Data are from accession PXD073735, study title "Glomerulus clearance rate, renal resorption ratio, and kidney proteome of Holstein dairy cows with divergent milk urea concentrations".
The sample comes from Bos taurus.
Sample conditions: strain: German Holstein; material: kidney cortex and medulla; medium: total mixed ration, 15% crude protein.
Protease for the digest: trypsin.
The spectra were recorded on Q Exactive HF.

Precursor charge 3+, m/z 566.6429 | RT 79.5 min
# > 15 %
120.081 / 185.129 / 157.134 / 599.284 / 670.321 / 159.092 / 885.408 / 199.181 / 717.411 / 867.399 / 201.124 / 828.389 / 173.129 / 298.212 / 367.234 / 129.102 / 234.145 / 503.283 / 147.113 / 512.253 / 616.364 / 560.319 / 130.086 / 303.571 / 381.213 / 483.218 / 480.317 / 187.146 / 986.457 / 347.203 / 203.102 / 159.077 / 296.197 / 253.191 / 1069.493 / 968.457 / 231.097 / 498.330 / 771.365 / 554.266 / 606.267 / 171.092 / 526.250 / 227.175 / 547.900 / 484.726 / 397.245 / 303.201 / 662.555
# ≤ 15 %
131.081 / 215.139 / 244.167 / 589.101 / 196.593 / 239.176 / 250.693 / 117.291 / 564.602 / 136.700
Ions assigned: {"147.11": "y1 +K", "234.15": "y2 +S", "381.21": "y3 +F", "512.25": "y4 +M", "599.28": "y5 +S", "670.32": "y6 +A", "771.37": "y7 +T", "828.39": "y8 +G", "885.41": "y9 +G", "986.46": "y10 +T", "185.13": "b2 +LA", "298.21": "b3 +I", "498.33": "b5 +LS", "129.10": "y1-18", "130.09": "y1-17", "867.40": "y9-18", "968.46": "y10-18", "484.73": "y10-18^2", "1069.49": "y11-18", "480.32": "b5-18", "157.13": "a2", "131.08": "internal TG-28", "159.08": "internal TG", "173.13": "internal LS-28", "187.15": "internal LT-28", "199.18": "internal IL-28", "201.12": "internal LS", "203.10": "internal TT", "215.14": "internal LT", "227.18": "internal IL", "120.08": "imm(F)"}
Candidates:
#1 LAILSLTTGGTASMFSK: very high, 99%
PTMs: none
Monoisotopic mass: 1696.9070 Da
Bond coverage: 13 of 16
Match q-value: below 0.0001
Protein match: Ribosyldihydronicotinamide dehydrogenase [quinone] (NQO2, Q3SZT2)
Protein's organism: Bos taurus
Precursor neutral mass: 1696.907 Da
Residues whose order the peaks leave open: L1-A2, L4-S5, L6-T7
Further peaks fit a co-eluting peptide: ESVNAAFEMTLAEGVK [z=3] - y3 303.20, y5 503.28, y6 616.36, y7 717.41